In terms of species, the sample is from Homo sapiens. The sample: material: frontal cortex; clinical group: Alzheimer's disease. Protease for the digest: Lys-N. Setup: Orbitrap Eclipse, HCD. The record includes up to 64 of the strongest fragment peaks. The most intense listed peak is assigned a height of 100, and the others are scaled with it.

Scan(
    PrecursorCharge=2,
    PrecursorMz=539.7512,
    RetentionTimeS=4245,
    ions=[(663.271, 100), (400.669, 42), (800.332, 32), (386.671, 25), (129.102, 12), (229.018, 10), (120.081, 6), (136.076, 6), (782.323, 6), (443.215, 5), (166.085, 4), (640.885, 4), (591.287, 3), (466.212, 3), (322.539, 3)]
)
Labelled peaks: {"y1 +F": 166.085, "b5": 663.271, "b6 +H": 800.332, "b6 2+": 400.669, "b6-H2O": 782.323, "imm F": 120.081, "imm Y": 136.076}
ID: [Acetyl]-ARDYDHLF (0.90)
Chemical formula: C49H67N13O15
Calculated mass: 1077.4880 Da
Error: -0.1 ppm
Intensity explained: 75%
Bonds covered: 3 of 7
Protein match: Ras-related protein Rab-35 (RAB35, Q15286)
Location: 2-9
Species: Homo sapiens
Precursor neutral mass: 1077.488 Da
Order not shown by the fragments: A1-D5